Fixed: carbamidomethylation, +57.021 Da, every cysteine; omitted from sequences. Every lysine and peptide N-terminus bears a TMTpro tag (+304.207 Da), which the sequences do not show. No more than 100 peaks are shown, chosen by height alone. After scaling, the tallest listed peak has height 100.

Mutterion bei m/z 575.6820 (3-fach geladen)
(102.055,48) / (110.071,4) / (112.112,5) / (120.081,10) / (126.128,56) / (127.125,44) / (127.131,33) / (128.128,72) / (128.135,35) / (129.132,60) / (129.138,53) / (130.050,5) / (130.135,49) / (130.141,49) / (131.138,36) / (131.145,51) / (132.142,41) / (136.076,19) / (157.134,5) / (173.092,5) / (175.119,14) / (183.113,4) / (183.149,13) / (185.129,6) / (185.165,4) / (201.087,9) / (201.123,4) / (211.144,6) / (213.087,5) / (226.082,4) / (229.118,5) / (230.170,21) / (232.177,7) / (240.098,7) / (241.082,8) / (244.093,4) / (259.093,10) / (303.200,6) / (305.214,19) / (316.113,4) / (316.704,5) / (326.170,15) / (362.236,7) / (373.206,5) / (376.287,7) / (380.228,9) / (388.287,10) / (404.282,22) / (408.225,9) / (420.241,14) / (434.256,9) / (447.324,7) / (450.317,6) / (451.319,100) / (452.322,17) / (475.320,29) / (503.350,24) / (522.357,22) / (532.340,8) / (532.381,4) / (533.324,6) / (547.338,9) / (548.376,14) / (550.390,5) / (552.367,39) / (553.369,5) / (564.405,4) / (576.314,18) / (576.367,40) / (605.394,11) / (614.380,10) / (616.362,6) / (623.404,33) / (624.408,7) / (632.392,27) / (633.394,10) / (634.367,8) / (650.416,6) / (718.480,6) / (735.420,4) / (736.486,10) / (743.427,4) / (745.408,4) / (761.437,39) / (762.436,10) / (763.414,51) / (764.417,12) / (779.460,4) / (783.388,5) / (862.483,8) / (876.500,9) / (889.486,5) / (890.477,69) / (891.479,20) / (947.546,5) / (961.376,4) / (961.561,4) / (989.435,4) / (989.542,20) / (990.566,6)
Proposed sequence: VVEEEVIATK
Reliability: very strong
Modified residues: only the fixed ones | Elemental formula: C65[13C]14H135N13[15N]4O24 | Calculated monoisotopic mass: 1724.0217 Da | Matched intensity: 69% | Precursor neutral mass: 1724.024 Da
Matched peaks:
102.055  imm(E)
126.128  reporter ion
127.125  reporter ion
127.131  reporter ion
128.128  reporter ion
128.135  reporter ion
129.132  reporter ion
129.138  reporter ion
130.135  reporter ion
130.141  reporter ion
131.138  reporter ion
131.145  reporter ion
132.142  reporter ion
157.134  IA-CO internal
173.092  AT internal
185.129  IA internal
201.123  VE-CO internal
229.118  VE internal
241.082  EE-H2O internal
259.093  EE internal
303.200  y3-H2O²⁺
305.214  cleaved tag
376.287  a1
404.282  b1
451.319  y1
452.322  y1 iso1
503.350  b2
552.367  y2
553.369  y2 iso1
605.394  y3-H2O
614.380  b3-H2O
623.404  y3
624.408  y3 iso1
632.392  b3
633.394  b3 iso1
718.480  y4-H2O
736.486  y4
743.427  b4-H2O
761.437  b4
762.436  b4 iso1
862.483  a5
890.477  b5
891.479  b5 iso1
989.542  b6
Probably co-isolated: ELSEIAEQAK/3 at m/z 576.00, with y2 522.357, b2 547.338, b3 634.367, y3 650.416, b4 763.414, y4 779.460, b5 876.500

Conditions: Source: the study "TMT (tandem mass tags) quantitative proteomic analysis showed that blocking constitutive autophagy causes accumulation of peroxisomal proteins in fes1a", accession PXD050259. The sample was taken from Arabidopsis thaliana. Experimental condition: material: seedlings; medium: MS solid medium. Digestion protease: trypsin. Run on Q Exactive HF, fragmented with HCD.